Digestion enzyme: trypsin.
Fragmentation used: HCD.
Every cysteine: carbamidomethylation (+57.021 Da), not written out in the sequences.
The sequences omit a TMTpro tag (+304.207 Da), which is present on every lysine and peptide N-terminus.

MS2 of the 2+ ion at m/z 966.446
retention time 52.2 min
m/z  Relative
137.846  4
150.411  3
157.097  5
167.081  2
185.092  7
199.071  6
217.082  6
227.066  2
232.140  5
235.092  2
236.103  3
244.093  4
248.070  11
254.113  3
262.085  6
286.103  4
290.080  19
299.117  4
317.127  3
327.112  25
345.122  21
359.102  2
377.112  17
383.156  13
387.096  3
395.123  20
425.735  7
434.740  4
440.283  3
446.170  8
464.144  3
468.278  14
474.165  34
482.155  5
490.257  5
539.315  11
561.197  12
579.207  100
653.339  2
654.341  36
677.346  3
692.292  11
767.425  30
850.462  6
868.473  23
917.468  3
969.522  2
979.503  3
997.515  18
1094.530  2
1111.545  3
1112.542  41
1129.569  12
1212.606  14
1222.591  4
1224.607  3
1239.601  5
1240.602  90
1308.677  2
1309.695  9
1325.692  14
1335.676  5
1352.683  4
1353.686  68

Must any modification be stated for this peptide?
Modifications to report: none.

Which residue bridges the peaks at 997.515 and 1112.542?
Observed 115.027, residue mass 115.027, matched to aspartate (D).

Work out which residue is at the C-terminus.
The residue is serine (S).

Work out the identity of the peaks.
235.092 y2, 395.123 y3, 482.155 y4, 579.207 y5, 692.292 y6, 468.278 b1, 539.315 b2, 654.341 b3, 767.425 b4, 868.473 b5, 997.515 b6, 1112.542 b7, 1240.602 b8, 1353.686 b9, 217.082 y2-H2O, 377.112 y3-H2O, 464.144 y4-H2O, 561.197 y5-H2O, 850.462 b5-H2O, 979.503 b6-H2O, 1094.530 b7-H2O, 1222.591 b8-H2O, 1335.676 b9-H2O, 440.283 a1, 969.522 a6, 1212.606 a8, 1325.692 a9, 157.097 internal-PS-CO, 167.081 internal-PS-H2O, 185.092 internal-PS, 244.093 internal-DQ, 248.070 internal-SC, 262.085 internal-CE-CO, 290.080 internal-CE, 327.112 internal-PSC-H2O, 345.122 internal-PSC, 474.165 internal-PSCE

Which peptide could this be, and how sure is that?
YADLTEDQLPSCES - 99%